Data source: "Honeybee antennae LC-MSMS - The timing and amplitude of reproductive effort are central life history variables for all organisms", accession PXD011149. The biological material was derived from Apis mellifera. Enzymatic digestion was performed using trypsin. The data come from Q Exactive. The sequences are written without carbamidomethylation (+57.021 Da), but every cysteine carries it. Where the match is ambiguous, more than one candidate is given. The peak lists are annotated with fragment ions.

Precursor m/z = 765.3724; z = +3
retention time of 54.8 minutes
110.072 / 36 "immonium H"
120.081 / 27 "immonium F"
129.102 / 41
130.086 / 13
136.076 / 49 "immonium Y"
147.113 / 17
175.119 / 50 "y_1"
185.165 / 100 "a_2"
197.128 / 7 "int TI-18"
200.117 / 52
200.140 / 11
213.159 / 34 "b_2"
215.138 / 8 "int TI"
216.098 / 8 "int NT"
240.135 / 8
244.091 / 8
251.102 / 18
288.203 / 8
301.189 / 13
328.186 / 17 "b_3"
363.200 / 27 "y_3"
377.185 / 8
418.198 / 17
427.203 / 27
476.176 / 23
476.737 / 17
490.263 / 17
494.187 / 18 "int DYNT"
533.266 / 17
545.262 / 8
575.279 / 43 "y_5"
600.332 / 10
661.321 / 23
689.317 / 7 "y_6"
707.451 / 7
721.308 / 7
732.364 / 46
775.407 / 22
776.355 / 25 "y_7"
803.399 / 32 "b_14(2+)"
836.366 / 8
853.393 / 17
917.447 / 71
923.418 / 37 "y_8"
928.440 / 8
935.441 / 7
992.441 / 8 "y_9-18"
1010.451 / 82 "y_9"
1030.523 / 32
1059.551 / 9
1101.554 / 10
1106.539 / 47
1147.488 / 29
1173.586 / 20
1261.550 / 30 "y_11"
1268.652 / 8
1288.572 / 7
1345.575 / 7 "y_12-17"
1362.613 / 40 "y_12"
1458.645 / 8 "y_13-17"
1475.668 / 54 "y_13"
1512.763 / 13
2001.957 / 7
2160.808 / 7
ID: IVDYNTILTNHSFSNPDTSR, 99%
Mods: none
Cleavages seen: 12 of 19
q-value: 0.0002
Protein match: Inositol polyphosphate 5-phosphatase K (408730, A0A7M7R303)
Organism: Apis mellifera
Neutral mass: 2293.095 Da
Order taken from the database: I1-V2, Y4-I7, N10-H11, P16-D17, T18-S19
Apparently also in the isolation window: QAM[Oxidation]HQLQVATAALNAAQATADR (3+), giving 533.266 y_5 | 661.321 y_6 | 732.364 y_7 | 853.393 b_7 | 917.447 y_9 | 1030.523 y_10